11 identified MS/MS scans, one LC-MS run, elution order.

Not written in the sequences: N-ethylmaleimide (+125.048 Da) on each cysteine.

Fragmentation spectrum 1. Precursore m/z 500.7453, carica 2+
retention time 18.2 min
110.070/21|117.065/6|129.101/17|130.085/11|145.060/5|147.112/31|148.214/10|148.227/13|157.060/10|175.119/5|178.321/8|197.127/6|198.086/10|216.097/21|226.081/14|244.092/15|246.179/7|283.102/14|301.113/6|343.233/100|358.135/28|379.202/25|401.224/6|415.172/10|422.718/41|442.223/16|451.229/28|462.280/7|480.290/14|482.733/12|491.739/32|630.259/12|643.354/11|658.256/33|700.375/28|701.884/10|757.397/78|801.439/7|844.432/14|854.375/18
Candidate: (ac)-GGSGGYHPVK (prob. 99%)
Precursor error: -1.3 ppm
Bonds covered: 9 of 9
Order not fixed by the main ion series: none
Ions assigned: {"147.112": "y1", "246.179": "y2", "343.233": "y3", "480.290": "y4", "643.354": "y5", "700.375": "y6", "757.397": "y7", "379.202": "y7^2", "844.432": "y8", "422.718": "y8^2", "451.229": "y9^2", "157.060": "b2", "244.092": "b3", "301.113": "b4", "358.135": "b5", "658.256": "b7", "854.375": "b9", "129.101": "y1-18", "130.085": "y1-17", "462.280": "y4-18", "442.223": "y9-18^2", "226.081": "b3-18", "283.102": "b4-18", "216.097": "a3", "630.259": "a7", "491.739": "p-18^2", "117.065": "int. GS-28", "145.060": "int. GS", "197.127": "int. PV", "415.172": "int. GGYH", "110.070": "imm(H)"}

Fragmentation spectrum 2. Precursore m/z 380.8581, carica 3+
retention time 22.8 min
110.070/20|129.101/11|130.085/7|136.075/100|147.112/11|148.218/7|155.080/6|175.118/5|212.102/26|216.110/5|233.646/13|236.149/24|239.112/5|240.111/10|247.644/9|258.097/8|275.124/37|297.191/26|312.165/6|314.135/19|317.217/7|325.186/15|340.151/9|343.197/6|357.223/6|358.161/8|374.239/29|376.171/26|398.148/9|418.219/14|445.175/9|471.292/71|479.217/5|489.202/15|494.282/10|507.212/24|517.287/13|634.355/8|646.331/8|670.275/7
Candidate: HHTMYPGGLK (prob. 99%)
Precursor error: -1.9 ppm
Bonds covered: 7 of 9
Species: Rhodotorula toruloides
Order not fixed by the main ion series: G8-L9
Ions assigned: {"147.112": "y1", "317.217": "y3", "374.239": "y4", "471.292": "y5", "236.149": "y5^2", "634.355": "y6", "275.124": "b2", "376.171": "b3", "507.212": "b4", "670.275": "b5", "129.101": "y1-18", "130.085": "y1-17", "358.161": "b3-18", "489.202": "b4-18", "479.217": "a4", "155.080": "int. PG", "212.102": "int. PGG", "239.112": "int. HT", "325.186": "int. PGGL", "110.070": "imm(H)", "136.075": "imm(Y)"}

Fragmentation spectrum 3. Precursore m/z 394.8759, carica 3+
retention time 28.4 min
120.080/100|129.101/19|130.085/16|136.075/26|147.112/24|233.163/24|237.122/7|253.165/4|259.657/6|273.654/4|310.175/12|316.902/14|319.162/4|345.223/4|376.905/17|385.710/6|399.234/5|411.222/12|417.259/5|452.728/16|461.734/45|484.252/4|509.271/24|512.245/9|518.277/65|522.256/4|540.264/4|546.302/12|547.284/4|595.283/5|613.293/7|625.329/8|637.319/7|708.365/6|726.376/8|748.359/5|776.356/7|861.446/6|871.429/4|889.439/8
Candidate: FIREPETYK (prob. 99%)
Precursor error: -1.9 ppm
Bonds covered: 8 of 8
Order not fixed by the main ion series: none
Ions assigned: {"147.112": "y1", "310.175": "y2", "411.222": "y3", "540.264": "y4", "637.319": "y5", "319.162": "y5^2", "461.734": "y7^2", "518.277": "y8^2", "417.259": "b3", "546.302": "b4", "273.654": "b4^2", "129.101": "y1-18", "130.085": "y1-17", "522.256": "y4-18", "452.728": "y7-18^2", "509.271": "y8-18^2", "233.163": "a2", "399.234": "int. IRE", "512.245": "int. REPE", "120.080": "imm(F)", "136.075": "imm(Y)"}

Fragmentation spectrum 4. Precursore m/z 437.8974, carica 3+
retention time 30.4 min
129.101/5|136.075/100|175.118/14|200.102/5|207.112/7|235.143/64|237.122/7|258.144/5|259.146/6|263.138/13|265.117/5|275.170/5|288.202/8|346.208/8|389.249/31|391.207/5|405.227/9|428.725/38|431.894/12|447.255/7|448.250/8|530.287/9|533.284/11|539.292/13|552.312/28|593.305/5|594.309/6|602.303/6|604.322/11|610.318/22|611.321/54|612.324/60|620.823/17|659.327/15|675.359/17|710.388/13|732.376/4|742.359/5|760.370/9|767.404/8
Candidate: AYRGPGGTYTIR (prob. 99%)
Precursor error: -2.1 ppm
Bonds covered: 10 of 11
Order not fixed by the main ion series: G4-P5
Ions assigned: {"175.118": "y1", "288.202": "y2", "389.249": "y3", "552.312": "y4", "710.388": "y6", "767.404": "y7", "539.292": "y10^2", "620.823": "y11^2", "391.207": "b3", "602.303": "b6", "659.327": "b7", "760.370": "b8", "530.287": "y10-18^2", "742.359": "b8-18", "207.112": "a2", "732.376": "a8", "431.894": "p-18^3", "237.122": "int. TY-28", "265.117": "int. TY", "136.075": "imm(Y)"}

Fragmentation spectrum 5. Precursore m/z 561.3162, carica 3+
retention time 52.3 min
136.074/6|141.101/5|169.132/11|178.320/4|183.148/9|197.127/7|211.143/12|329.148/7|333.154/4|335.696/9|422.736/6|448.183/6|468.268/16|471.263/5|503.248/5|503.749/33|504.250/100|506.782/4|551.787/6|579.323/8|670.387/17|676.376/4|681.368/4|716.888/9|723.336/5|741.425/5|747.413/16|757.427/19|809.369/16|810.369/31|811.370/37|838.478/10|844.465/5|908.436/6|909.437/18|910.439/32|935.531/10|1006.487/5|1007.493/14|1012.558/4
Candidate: APPRIPDPPAPVVEAR (prob. 90%)
Precursor error: -2.6 ppm
Bonds covered: 5 of 15
Order not fixed by the main ion series: A1-P2, P3-D7, P11-R16
Ions assigned: {"670.387": "y6", "335.696": "y6^2", "741.425": "y7", "838.478": "y8", "935.531": "y9", "468.268": "y9^2", "757.427": "y14^2", "747.413": "b7", "844.465": "b8", "422.736": "b8^2", "471.263": "b9^2", "1012.558": "b10", "506.782": "b10^2", "141.101": "a2", "579.323": "int. PRIPD", "676.376": "int. PPRIPD"}

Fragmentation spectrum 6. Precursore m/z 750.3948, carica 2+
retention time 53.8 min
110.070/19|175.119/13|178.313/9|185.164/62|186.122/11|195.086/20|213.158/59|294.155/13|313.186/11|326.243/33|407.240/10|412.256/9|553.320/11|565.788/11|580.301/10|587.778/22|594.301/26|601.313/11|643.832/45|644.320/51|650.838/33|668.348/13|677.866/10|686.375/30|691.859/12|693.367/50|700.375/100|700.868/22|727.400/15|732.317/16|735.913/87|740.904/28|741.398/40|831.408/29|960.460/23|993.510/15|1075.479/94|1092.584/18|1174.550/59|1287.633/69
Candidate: VILVDEYDQIHR (prob. 99%)
Precursor error: -2.0 ppm
Bonds covered: 9 of 11
Order not fixed by the main ion series: Q9-H11
Ions assigned: {"175.119": "y1", "553.320": "y4", "668.348": "y5", "831.408": "y6", "960.460": "y7", "1075.479": "y8", "1174.550": "y9", "587.778": "y9^2", "1287.633": "y10", "644.320": "y10^2", "700.868": "y11^2", "213.158": "b2", "326.243": "b3", "691.859": "y11-18^2", "185.164": "a2", "741.398": "p-18^2", "110.070": "imm(H)"}

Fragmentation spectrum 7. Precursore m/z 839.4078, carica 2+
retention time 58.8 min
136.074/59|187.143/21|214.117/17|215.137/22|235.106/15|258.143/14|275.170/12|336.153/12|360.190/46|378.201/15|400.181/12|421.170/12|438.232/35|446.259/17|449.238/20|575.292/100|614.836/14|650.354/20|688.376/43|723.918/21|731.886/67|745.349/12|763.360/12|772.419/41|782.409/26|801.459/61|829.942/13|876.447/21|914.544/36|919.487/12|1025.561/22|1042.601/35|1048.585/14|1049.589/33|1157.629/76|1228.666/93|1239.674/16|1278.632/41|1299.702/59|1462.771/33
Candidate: VNADPDFFPGTAPTTK (prob. 90%)
Precursor error: -2.1 ppm
Bonds covered: 5 of 15
Order not fixed by the main ion series: V1-N2, A3-D4, P5-F7, P9-A12, P13-K16
Ions assigned: {"446.259": "y4", "772.419": "y8", "919.487": "y9", "1278.632": "y12", "214.117": "b2", "400.181": "b4", "378.201": "y8-17^2"}

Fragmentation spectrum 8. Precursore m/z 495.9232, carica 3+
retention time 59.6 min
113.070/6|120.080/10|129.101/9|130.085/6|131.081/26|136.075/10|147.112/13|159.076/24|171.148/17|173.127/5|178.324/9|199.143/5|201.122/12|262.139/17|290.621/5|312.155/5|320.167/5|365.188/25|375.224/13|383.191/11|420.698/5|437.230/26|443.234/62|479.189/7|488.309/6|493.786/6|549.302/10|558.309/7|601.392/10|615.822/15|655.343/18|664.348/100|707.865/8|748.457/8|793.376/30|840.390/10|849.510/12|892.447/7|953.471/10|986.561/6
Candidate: ASPDEHTFLILDK (prob. 99%)
Precursor error: -2.2 ppm
Bonds covered: 12 of 12
Order not fixed by the main ion series: none
Ions assigned: {"147.112": "y1", "262.139": "y2", "375.224": "y3", "488.309": "y4", "601.392": "y5", "748.457": "y6", "849.510": "y7", "986.561": "y8", "493.786": "y8^2", "558.309": "y9^2", "615.822": "y10^2", "664.348": "y11^2", "443.234": "y11^3", "707.865": "y12^2", "159.076": "b2", "129.101": "y1-18", "130.085": "y1-17", "549.302": "y9-18^2", "655.343": "y11-18^2", "131.081": "a2", "479.189": "int. PDEH", "120.080": "imm(F)"}

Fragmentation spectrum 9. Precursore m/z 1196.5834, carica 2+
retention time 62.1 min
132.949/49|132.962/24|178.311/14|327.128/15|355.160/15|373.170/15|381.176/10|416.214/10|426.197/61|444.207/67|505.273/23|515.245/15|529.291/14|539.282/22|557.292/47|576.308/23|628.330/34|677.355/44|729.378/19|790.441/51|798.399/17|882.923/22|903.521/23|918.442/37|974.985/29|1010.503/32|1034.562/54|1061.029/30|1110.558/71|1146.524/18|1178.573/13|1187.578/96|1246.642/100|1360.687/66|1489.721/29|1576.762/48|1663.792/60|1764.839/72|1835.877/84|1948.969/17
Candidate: GDVTAIATSSENPDMILTASRDK (prob. 99%)
Precursor error: -2.7 ppm
Bonds covered: 17 of 22
Order not fixed by the main ion series: G1-D2, P13-D14, S20-K23
Ions assigned: {"505.273": "y4", "576.308": "y5", "677.355": "y6", "790.441": "y7", "903.521": "y8", "1034.562": "y9", "1246.642": "y11", "1360.687": "y12", "1489.721": "y13", "1576.762": "y14", "1663.792": "y15", "1764.839": "y16", "882.923": "y16^2", "1835.877": "y17", "918.442": "y17^2", "1948.969": "y18", "974.985": "y18^2", "1010.503": "y19^2", "1061.029": "y20^2", "1110.558": "y21^2", "373.170": "b4", "444.207": "b5", "557.292": "b6", "628.330": "b7", "729.378": "b8", "1146.524": "b12", "355.160": "b4-18", "426.197": "b5-18", "539.282": "b6-18", "798.399": "b9-18", "416.214": "a5", "1187.578": "p-18^2", "327.128": "int. NPD"}

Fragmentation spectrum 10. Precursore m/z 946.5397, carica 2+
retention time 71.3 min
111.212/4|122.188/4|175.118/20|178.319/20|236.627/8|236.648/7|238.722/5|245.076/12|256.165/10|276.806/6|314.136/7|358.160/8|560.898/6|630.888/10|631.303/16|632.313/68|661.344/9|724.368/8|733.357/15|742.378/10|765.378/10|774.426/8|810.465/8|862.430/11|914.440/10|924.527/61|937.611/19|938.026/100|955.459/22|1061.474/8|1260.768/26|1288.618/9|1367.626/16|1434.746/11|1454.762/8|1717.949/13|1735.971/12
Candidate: RYTPNPPEPVLGIIVAR (prob. 90%)
Precursor error: -1.6 ppm
Bonds covered: 7 of 16
Order not fixed by the main ion series: Y2-N5, P6-E8, P9-G12, V15-A16
Ions assigned: {"175.118": "y1", "937.611": "y9", "1260.768": "y12", "630.888": "y12^2", "1735.971": "y16", "632.313": "b5", "955.459": "b8", "661.344": "b12^2", "1434.746": "b13", "774.426": "b14^2", "1717.949": "b16", "938.026": "p-17^2"}

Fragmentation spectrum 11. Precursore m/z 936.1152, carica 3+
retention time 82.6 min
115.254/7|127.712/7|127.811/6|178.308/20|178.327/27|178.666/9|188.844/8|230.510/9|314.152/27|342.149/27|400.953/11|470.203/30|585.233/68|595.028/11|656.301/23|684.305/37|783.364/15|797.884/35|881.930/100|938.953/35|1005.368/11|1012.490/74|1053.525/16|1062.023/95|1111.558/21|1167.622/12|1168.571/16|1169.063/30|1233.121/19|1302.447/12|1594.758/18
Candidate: CLQDVVFNPAPVTEGYAQTQHHAR (prob. 90%)
Precursor error: -2.0 ppm
Bonds covered: 10 of 23
Order not fixed by the main ion series: C1-L2, P9-A10, P11-E14, Y16-R24
Ions assigned: {"1111.558": "y9", "1168.571": "y10", "1594.758": "y14", "797.884": "y14^2", "881.930": "y16^2", "938.953": "y17^2", "1012.490": "y18^2", "1062.023": "y19^2", "1169.063": "y21^2", "1233.121": "y22^2", "342.149": "b2", "470.203": "b3", "585.233": "b4", "684.305": "b5", "783.364": "b6", "1053.525": "y19-17^2", "314.152": "a2"}

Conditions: Species listed for the study: Yarrowia lipolytica and Rhodotorula toruloides. Recorded for this sample: strain: IFO0880; material: cells; method: label-free data-dependent acquisition, Orbitrap Fusion Lumos. Digested with trypsin. These are HCD spectra.